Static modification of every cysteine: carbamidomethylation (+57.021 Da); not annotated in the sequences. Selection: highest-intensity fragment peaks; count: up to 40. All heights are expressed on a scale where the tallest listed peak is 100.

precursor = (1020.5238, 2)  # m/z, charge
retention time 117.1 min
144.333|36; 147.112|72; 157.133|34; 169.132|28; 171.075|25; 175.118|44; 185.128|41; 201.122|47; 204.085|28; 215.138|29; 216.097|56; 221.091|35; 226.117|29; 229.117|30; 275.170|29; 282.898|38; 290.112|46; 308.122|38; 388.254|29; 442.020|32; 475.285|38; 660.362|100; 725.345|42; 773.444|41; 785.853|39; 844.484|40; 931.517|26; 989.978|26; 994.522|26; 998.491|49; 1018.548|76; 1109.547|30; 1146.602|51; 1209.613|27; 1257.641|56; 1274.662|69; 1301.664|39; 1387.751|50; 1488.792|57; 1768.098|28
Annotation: 147.112 = y(1), 275.170 = y(3), 388.254 = y(4), 475.285 = y(5), 660.362 = y(8), 773.444 = y(9), 844.484 = y(10), 931.517 = y(11), 1018.548 = y(12), 1146.602 = y(13), 1274.662 = y(14), 1387.751 = y(15), 1488.792 = y(16), 221.091 = b(2), 308.122 = b(3), 201.122 = y(2)-NH3, 1257.641 = y(14)-NH3, 290.112 = b(3)-H2O, 157.133 = int(AL-CO), 185.128 = int(AL), 215.138 = int(TL), 216.097 = int(QS)
Call: GYSLMTLQQSSALGGASLGAK (99%)
Molecular formula: C87H146N24O30S | Calculated monoisotopic mass: 2039.0357 Da | Precursor mass error: -1.3 ppm | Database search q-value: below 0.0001 | Species: Sparus aurata | Order not fixed by the main ion series: G1-Y2, L4-M5, G14-A16, G19-A20

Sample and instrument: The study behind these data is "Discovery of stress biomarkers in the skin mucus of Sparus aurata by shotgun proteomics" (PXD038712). Derived from Sparus aurata. Experimental condition: material: skin mucus; treatment: hypoxia. The sample was digested using trypsin. MS instrument: Q Exactive.